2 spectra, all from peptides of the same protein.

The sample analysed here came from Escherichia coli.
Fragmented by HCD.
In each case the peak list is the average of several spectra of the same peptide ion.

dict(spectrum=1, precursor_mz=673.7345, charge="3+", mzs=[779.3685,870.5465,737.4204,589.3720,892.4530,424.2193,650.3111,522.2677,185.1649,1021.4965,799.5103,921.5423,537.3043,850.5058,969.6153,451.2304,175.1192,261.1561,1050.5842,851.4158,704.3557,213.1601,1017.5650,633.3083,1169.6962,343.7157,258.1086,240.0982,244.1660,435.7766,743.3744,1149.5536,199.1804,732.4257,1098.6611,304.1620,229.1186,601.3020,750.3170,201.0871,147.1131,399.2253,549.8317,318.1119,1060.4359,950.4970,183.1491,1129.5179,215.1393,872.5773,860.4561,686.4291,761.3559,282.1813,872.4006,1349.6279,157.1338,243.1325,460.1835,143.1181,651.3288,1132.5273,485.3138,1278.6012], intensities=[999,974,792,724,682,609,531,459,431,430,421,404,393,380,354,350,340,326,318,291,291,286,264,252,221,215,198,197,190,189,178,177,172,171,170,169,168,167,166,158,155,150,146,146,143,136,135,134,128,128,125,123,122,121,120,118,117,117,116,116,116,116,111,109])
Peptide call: KLIAYPIAVEALSLIYNK
Confidence: 99%
Peak labels: 870.55 -> b8; 737.42 -> y6; 589.37 -> b5; 424.22 -> y3; 799.51 -> b7; 921.54 -> y8; 537.30 -> y4; 850.51 -> y7; 969.62 -> b9; 261.16 -> y2; 1050.58 -> y9; 1169.70 -> b11; 343.72 -> b6²⁺; 435.78 -> b8²⁺; 1098.66 -> b10; 229.12 -> int. VE; 201.09 -> int. EA; 147.11 -> y1; 549.83 -> b10²⁺; 686.43 -> b6; 282.18 -> int. PIA; 485.31 -> b9²⁺

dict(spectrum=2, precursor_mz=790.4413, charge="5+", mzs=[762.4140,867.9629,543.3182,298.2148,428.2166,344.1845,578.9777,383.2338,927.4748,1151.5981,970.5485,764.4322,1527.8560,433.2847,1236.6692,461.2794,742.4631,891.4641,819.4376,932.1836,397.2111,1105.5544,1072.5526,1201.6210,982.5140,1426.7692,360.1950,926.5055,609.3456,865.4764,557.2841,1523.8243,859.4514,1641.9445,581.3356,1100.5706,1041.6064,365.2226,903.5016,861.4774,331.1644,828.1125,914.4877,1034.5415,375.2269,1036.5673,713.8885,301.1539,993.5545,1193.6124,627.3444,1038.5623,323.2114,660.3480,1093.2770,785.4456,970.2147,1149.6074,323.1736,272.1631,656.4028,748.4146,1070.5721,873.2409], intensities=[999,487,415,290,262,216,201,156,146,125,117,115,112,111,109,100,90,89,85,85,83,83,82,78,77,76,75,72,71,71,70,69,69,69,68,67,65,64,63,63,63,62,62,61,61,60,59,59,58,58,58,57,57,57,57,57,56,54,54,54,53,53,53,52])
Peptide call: LIAYPIAVEALSLIYNKDLLPNPPKTWEEIPALDK
Confidence: 99%
Peak labels: 762.41 -> y13²⁺; 867.96 -> y15²⁺; 543.32 -> y5; 298.21 -> b3; 578.98 -> y15³⁺; 433.28 -> a4; 461.28 -> b4; 742.46 -> b7; 819.44 -> y14²⁺; 932.18 -> y24³⁺; 397.21 -> int. PALD; 1201.62 -> y10; 1426.77 -> y12; 865.48 -> y22³⁺; 1523.82 -> y13; 859.45 -> y15-NH3²⁺; 581.34 -> int. PIAVEA; 1100.57 -> y9; 1041.61 -> b10; 914.49 -> y8; 375.23 -> y3; 1036.57 -> y27³⁺; 713.89 -> y12²⁺; 993.55 -> y26³⁺; 1038.56 -> y18²⁺; 323.21 -> int. PPK; 1093.28 -> y29³⁺; 785.45 -> y7; 272.16 -> y5²⁺; 656.40 -> y6

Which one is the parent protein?
Maltose/maltodextrin-binding periplasmic protein (malE, P0AEX9).

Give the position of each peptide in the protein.
KLIAYPIAVEALSLIYNK (128-145), LIAYPIAVEALSLIYNKDLLPNPPKTWEEIPALDK (129-163).

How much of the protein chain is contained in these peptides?
The protein has 396 residues and they cover 36 of them (9%).